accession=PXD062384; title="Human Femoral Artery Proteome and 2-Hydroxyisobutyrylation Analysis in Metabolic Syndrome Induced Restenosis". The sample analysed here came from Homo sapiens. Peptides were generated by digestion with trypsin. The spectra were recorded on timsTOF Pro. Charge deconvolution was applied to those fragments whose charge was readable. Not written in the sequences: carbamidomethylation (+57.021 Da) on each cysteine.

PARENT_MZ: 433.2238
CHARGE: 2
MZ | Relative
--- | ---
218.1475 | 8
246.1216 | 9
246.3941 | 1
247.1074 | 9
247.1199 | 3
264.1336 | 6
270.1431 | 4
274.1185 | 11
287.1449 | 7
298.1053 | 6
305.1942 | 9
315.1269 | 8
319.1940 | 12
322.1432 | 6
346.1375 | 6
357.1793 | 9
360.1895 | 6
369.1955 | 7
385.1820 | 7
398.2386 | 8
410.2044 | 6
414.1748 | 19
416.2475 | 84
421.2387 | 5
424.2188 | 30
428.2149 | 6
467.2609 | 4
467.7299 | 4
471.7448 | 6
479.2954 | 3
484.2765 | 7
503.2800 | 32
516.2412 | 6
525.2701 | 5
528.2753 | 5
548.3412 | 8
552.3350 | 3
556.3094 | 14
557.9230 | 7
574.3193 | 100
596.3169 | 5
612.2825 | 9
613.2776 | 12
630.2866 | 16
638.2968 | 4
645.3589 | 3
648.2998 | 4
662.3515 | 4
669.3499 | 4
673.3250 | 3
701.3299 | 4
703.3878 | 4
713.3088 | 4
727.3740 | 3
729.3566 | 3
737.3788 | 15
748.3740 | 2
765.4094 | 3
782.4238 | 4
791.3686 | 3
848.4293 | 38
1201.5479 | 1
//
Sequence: QYASPTAK
Confidence in the match: 99%
Other candidates: n/a
Modified residues: none
Chemical formula: C38H60N10O13
Calculated monoisotopic mass: 864.4341 Da
Mass error: -1.3 ppm
Intensity explained: 57%
Bonds covered: 6 of 7
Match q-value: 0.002
Residues whose order the peaks leave open: A7-K8
Fragment annotation: 218.1475 is y2; 264.1336 is a2; 270.1431 is internal-PTA; 274.1185 is b2-H2O; 319.1940 is y3; 346.1375 is b3-NH3; 360.1895 is y7-H2O²⁺; 369.1955 is y7²⁺; 398.2386 is y4-H2O; 416.2475 is y4; 424.2188 is prec-H2O²⁺; 503.2800 is y5; 556.3094 is y6-H2O; 574.3193 is y6; 630.2866 is b6-H2O; 648.2998 is b6; 701.3299 is b7-H2O; 737.3788 is y7